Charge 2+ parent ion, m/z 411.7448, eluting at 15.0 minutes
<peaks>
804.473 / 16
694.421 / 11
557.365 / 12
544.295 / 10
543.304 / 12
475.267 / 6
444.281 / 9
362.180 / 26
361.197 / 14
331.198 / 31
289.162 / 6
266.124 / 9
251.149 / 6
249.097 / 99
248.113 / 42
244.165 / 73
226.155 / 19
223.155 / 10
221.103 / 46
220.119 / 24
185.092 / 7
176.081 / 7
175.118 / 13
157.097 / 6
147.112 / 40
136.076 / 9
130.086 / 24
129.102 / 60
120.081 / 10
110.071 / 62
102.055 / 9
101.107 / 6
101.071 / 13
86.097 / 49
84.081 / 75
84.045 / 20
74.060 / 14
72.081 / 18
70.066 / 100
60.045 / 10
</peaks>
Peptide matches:
- QHILSPK, secure
Formula: C37H63N11O10; Calculated mass: 821.4759 Da; Intensity explained: 81%; Neutral mass: 821.475 Da
Assignments:
* 60.045 = immonium S
* 70.066 = immonium P
* 84.045 = immonium Q-17
* 84.081 = immonium K-17
* 86.097 = immonium L/I
* 101.071 = a1
* 101.107 = immonium K
* 110.071 = immonium H
* 129.102 = y1-18
* 130.086 = y1-17
* 147.112 = y1
* 157.097 = int SP-28
* 185.092 = int SP
* 223.155 = int HI-28
* 226.155 = y2-18
* 244.165 = y2
* 248.113 = b2-18
* 249.097 = b2-17
* 251.149 = int HI
* 266.124 = b2
* 331.198 = y3
* 361.197 = b3-18
* 362.180 = b3-17
* 444.281 = y4
* 475.267 = b4-17
* 557.365 = y5
* 694.421 = y6

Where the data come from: The sample derives from Schistosoma mansoni. Experimental condition: material: male head; time: adult, 45 days after mouse infection; sex: male. Peptides were produced with trypsin as the protease.